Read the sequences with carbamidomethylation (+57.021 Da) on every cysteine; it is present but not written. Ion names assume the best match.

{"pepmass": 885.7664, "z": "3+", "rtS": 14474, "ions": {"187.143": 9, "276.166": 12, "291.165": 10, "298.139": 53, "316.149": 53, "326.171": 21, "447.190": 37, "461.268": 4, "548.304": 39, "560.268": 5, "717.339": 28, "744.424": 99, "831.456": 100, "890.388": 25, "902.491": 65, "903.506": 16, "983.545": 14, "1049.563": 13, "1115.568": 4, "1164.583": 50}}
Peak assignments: 291.165 y3, 461.268 y5, 548.304 y6, 744.424 y8, 831.456 y9, 902.491 y10, 1049.563 y11, 1164.583 y12, 316.149 b3, 447.190 b4, 560.268 b5, 890.388 b8, 298.139 b3-18, 326.171 internal PID, 717.339 internal PIDYLD
Rank 1: DTVMIDNTPIDYLDFASPVSGLGSK [0.99]
Mods: none
Calculated monoisotopic mass: 2654.2785 Da
Mass error: -0.4 ppm
Matched intensity: 92%
Cleavages seen: 12 of 24
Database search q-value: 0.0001
Source protein: 3-octaprenyl-4-hydroxybenzoate carboxy-lyase (ubiD, Q88CG8)

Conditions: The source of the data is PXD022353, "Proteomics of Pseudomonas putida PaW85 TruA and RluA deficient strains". In terms of species, the sample is from Pseudomonas putida KT2440. Conditions of this sample: strain: PaW85 (KT2440 isogenic); material: whole cells; genotype: truA deletion; medium: M9 glucose + casamino acids; time: mid-log phase. The peptides result from digestion with trypsin. For these measurements the instrument was LTQ Orbitrap XL.